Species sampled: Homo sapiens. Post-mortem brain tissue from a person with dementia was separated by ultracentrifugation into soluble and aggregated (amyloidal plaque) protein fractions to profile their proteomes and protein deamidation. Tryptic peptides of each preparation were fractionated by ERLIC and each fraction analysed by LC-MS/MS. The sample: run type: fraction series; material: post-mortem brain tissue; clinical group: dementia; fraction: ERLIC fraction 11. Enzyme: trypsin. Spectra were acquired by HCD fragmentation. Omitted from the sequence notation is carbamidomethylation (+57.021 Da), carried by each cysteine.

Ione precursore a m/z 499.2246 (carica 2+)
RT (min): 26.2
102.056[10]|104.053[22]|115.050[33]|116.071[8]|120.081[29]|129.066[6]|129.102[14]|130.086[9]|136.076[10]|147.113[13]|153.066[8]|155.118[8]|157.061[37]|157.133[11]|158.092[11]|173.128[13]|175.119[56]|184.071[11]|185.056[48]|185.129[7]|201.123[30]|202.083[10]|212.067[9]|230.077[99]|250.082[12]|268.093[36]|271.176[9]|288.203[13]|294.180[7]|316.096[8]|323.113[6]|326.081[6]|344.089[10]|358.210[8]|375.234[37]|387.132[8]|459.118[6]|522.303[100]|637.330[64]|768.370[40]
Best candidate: NN[Deamidated]MDFSIR (65%) or N[Deamidated]NMDFSIR (30%)
Precursor neutral mass: 996.435 Da
Fragment annotation for the leading candidate: 104.053 is immonium M, 120.081 is immonium F, 158.092 is y(1)-NH3, 173.128 is internal SI-CO, 175.119 is y(1), 201.123 is internal SI, 202.083 is a(2), 212.067 is b(2)-H2O, 230.077 is b(2), 271.176 is y(2)-NH3, 288.203 is y(2), 344.089 is b(3)-NH3, 358.210 is y(3)-NH3, 375.234 is y(3), 459.118 is b(4)-NH3, 522.303 is y(4), 637.330 is y(5), 768.370 is y(6)